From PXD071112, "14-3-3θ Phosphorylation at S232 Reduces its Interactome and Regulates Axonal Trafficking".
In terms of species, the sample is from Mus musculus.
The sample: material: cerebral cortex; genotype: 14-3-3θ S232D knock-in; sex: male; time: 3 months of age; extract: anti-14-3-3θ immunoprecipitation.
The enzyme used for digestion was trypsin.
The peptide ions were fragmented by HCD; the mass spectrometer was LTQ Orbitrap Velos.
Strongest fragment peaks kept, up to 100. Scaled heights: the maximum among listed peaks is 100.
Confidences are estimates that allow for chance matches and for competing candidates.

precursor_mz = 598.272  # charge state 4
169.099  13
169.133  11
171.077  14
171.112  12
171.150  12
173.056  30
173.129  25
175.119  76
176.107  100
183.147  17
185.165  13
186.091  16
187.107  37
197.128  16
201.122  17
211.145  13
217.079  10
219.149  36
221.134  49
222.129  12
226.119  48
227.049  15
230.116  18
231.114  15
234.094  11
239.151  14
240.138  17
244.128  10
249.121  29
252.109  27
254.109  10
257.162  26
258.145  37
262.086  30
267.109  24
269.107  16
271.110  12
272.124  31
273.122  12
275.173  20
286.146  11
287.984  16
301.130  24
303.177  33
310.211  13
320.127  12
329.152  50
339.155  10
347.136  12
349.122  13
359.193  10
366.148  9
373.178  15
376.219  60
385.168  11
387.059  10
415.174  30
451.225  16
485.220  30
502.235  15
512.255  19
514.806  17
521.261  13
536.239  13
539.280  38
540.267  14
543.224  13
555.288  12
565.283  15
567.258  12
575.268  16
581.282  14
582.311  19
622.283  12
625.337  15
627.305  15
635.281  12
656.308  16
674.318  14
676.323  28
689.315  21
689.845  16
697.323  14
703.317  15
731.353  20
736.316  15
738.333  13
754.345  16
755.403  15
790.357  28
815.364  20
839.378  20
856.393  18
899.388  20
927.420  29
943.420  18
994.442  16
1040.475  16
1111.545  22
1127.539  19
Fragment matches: 275.173 (y2+), 376.219 (y3+), 539.280 (y4+), 226.119 (y5+++), 173.056 (b2+), 272.124 (b3+), 257.162 (y2-H2O+), 258.145 (y2-NH3+), 359.193 (y3-NH3+), 512.255 (y8-NH3++), 754.345 (y12-NH3++), 927.420 (y15-NH3++), 254.109 (b3-H2O+), 502.235 (b5-H2O+), 244.128 (a3+)
Peptide call: GDVFTC(cam)SVM(ox)HEALHNHYTQK - 20%; or GDVFTC(cam)SVMHEALHNH(ox)YTQK - 10%; or GDVFTC(cam)SVMHEALH(ox)NHYTQK - 5%; or something unlisted - 65%
These differ only in where the modification sits.
Precursor neutral mass: 2389.059 Da